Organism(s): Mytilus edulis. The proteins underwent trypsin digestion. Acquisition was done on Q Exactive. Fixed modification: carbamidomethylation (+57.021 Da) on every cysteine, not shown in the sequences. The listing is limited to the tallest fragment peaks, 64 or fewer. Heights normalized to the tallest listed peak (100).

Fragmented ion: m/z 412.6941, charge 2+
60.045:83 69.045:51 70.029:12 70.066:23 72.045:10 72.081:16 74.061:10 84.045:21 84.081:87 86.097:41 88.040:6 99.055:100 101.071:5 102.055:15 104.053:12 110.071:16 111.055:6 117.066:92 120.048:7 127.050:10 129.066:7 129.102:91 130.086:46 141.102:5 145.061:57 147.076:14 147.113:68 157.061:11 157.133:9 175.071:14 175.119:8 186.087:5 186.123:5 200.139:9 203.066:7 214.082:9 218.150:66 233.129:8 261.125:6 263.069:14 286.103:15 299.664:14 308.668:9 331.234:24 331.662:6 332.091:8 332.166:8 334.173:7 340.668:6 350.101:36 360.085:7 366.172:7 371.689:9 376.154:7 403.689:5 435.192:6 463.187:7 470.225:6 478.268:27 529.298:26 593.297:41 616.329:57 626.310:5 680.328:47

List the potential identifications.
GSSDM[Oxidation]IAK
Chance of being right: 99%
Not ruled out: none in contention

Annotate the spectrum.
immonium S = 60.05, immonium K-NH3 = 84.08, immonium L/I = 86.10, immonium D = 88.04, immonium M = 104.05, a_2 = 117.07, b_2-H2O = 127.05, y_1-H2O = 129.10, y_1-NH3 = 130.09, b_2 = 145.06, y_1 = 147.11, y_2-H2O = 200.14, b_3-H2O = 214.08, y_2 = 218.15, y_6-CH4SO(2+) = 308.67, y_3 = 331.23, y_6-H2O(2+) = 331.66, internal SDM[Oxidation]-H2O = 332.09, internal M[Oxidation]IA = 332.17, y_6(2+) = 340.67, internal SDM[Oxidation] = 350.10, internal DM[Oxidation]I = 376.15, parent-H2O(2+) = 403.69, internal SDM[Oxidation]I = 463.19, y_4 = 478.27, y_5-CH4SO = 529.30, y_5 = 593.30, y_6-CH4SO = 616.33, y_6 = 680.33

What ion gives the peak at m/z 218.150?
That peak, m/z 218.150, is y_2: the last 2 residues (AK), charge 1+.